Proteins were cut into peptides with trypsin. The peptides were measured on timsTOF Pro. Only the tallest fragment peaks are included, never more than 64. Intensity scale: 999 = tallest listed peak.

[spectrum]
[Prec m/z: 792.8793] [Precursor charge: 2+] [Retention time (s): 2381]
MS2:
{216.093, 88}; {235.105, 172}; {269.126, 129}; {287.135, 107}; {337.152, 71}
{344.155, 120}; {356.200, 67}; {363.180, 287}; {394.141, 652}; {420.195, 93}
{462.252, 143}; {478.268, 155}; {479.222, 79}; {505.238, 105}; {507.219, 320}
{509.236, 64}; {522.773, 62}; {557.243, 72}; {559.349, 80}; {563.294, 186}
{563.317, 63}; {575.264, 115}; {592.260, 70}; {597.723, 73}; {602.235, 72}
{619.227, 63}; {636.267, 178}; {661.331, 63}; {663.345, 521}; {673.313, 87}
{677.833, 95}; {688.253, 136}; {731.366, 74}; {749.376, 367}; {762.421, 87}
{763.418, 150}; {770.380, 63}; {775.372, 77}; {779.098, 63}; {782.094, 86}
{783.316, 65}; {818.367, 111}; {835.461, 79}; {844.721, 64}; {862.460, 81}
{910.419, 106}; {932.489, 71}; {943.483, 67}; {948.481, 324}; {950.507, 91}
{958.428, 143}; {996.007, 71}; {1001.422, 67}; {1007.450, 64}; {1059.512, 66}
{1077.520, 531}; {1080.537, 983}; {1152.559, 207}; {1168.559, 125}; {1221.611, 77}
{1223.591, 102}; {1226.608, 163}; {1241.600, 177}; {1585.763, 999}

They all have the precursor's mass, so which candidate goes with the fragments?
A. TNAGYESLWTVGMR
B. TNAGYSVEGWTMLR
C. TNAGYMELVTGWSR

Answer: A

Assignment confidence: confident
Assignments:
y3 363.180
y4 462.252
y5 563.294
y6 749.376
y7 862.460
y10 1241.600
b3 287.135
b4 344.155
b5 507.219
b6 636.267
y6-H2O 731.366
y10-H2O 1223.591
b3-H2O 269.126
b8-H2O 818.367
a5 479.222